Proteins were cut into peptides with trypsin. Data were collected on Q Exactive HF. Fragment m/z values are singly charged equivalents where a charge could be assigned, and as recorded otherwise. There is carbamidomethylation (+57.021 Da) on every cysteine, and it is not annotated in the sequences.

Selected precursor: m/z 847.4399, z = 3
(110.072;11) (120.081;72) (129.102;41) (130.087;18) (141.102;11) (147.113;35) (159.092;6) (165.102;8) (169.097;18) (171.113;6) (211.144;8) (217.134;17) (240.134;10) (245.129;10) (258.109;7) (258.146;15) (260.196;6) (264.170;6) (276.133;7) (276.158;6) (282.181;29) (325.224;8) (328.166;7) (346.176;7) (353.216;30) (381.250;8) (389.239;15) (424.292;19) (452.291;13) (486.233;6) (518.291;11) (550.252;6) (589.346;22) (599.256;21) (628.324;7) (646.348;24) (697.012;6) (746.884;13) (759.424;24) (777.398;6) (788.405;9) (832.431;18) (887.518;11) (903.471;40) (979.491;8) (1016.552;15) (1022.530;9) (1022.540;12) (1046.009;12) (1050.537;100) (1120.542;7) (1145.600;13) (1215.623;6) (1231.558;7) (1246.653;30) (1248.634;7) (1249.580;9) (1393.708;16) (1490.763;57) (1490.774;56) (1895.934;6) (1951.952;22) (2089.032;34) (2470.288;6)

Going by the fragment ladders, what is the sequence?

At charge 3+, a precursor m/z of 847.4399 gives a neutral mass of 2539.298 Da.

y series, C-terminal residue first, counted from water plus a proton (19.018):
y1 147.113: +128.095 = K
y2 276.158: +129.045 = E
y3 389.239: +113.081 = L/I
y5 646.348: +257.109 = a gap that could be A + W, or E + Q
y6 759.424: +113.076 = L/I
y7 887.518: +128.094 = K
y8 1016.552: +129.034 = E
y9 1145.600: +129.048 = E
y10 1246.653: +101.053 = T
y11 1393.708: +147.055 = F
y12 1490.774: +97.066 = P
y 1951.952: +461.178 = a gap that this step does not resolve
The gap from the last y ion to the whole peptide (MH+) is 588.35, which corresponds to a gap that this step does not resolve

Beginning at a proton (1.007), read the b ions from the N-terminus:
b2 169.097: +168.090 = a gap that could be A + P
b3 282.181: +113.084 = L/I
b4 353.216: +71.035 = A
b5 452.291: +99.075 = V
b6 589.346: +137.055 = H
b 832.431: +243.085 = a gap that could be D + Q, or E + N, or G + W
b 903.471: +71.040 = A
b 1050.537: +147.066 = F

Reading, N- to C-terminus: <168.090>LAVH<243.085>AFPFTEEKL<257.109>LEK (unresolved stretches are given as masses). L = Leu or Ile.

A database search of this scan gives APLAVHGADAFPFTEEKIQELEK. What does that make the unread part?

168.090 Da is AP, whose residues add up to 168.090.
243.085 Da is GAD, whose residues add up to 243.086.
257.109 Da is QE, whose residues add up to 257.101.
The whole peptide comes to 2539.296 Da, against 2539.298 measured.

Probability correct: 99%
Assigned peaks:
110.07	imm H
120.08	imm F
129.10	y_1-H2O+
130.09	y_1-NH3+
141.10	a_2+
147.11	y_1+
169.10	b_2+
171.11	int. AV
211.14	int. PL
217.13	int. FP-CO
245.13	int. FP
258.11	int. QE
258.15	y_2-H2O+
264.17	b_3-H2O+
276.16	y_2+
282.18	b_3+
325.22	a_4+
328.17	int. PFT-H2O
346.18	int. PFT
353.22	b_4+
381.25	int. PLAV
389.24	y_3+
424.29	a_5+
452.29	b_5+
589.35	b_6+
628.32	y_5-H2O+
646.35	y_5+
759.42	y_6+
832.43	b_9+
887.52	y_7+
903.47	b_10+
1016.55	y_8+
1022.54	a_11+
1050.54	b_11+
1145.60	y_9+
1246.65	y_10+
1393.71	y_11+
1490.77	y_12+
1951.95	y_17+
2089.03	y_18+